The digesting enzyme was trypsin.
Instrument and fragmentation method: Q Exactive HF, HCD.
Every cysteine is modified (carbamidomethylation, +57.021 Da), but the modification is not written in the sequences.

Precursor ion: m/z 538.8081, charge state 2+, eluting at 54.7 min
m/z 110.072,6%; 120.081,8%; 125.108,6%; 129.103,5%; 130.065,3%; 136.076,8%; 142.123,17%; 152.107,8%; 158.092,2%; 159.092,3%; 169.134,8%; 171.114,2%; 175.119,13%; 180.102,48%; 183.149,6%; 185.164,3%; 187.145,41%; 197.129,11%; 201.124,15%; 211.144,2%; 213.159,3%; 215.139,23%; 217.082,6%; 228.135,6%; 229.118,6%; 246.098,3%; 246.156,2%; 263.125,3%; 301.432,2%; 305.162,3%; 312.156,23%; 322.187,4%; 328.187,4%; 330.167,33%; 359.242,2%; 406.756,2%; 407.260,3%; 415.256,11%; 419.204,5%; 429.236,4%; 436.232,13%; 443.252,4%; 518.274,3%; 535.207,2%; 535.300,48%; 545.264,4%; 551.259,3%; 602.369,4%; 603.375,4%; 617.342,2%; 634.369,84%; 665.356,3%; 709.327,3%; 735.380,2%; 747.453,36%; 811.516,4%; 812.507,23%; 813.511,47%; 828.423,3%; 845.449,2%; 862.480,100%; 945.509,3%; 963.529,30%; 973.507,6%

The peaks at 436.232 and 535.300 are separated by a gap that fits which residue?
For a gap of 99.068, the match is valine (V), with residue mass 99.068.

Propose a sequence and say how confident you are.
* LTDIVVNFR (prob. 99%)

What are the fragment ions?
120.081: imm F, 158.092: y1-NH3+, 175.119: y1+, 185.164: int IV-CO, 187.145: a2+, 197.129: b2-H2O+, 201.124: int DI-CO, 213.159: int IV, 215.139: b2+, 217.082: int TD, 229.118: int DI, 305.162: y2-NH3+, 312.156: b3-H2O+, 322.187: y2+, 328.187: int DIV, 330.167: b3+, 415.256: a4+, 419.204: y3-NH3+, 429.236: int TDIV, 436.232: y3+, 443.252: b4+, 518.274: y4-NH3+, 535.300: y4+, 617.342: y5-NH3+, 634.369: y5+, 747.453: y6+, 845.449: y7-NH3+, 862.480: y7+, 945.509: y8-H2O+, 963.529: y8+

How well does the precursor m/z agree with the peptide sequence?
The error is -0.9 ppm, given a calculated m/z of 538.8086.